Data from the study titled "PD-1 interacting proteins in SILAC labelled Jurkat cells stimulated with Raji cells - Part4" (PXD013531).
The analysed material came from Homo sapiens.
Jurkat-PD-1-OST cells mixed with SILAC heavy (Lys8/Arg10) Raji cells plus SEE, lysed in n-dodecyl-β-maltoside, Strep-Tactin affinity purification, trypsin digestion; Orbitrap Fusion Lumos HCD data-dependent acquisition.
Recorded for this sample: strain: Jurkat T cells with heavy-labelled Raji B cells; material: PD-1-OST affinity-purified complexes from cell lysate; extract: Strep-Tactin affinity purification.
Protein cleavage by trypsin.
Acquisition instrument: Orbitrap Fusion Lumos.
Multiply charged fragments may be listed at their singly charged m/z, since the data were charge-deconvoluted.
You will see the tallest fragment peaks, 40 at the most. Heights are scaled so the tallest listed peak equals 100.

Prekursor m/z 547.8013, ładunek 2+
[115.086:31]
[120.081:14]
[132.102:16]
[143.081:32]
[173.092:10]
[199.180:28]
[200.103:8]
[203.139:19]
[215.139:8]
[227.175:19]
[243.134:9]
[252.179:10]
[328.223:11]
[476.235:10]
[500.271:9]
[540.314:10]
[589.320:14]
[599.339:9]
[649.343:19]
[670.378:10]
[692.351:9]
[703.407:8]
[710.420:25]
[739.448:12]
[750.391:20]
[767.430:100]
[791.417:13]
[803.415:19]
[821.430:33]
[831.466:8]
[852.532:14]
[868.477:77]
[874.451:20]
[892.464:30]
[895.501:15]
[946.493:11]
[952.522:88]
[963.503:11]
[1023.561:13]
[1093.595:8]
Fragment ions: 132.10 y1, 203.14 y2, 540.31 y5, 710.42 y7, 895.50 y9, 952.52 y10, 1023.56 y11, 143.08 b2, 200.10 b3, 692.35 b8, 791.42 b9, 892.46 b10, 963.50 b11, 874.45 b10-H2O, 115.09 a2, 173.09 internal TA
Interpretation: AAGGQGLHVTAL (confidence 0.99)
Monoisotopic mass: 1093.5880 Da
Precursor error: +0.0 ppm
Matched intensity: 42%
Backbone bonds with an ion: 9 of 11
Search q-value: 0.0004
Taxon: Homo sapiens
Residues the ladder does not order: G4-Q5, G6-L7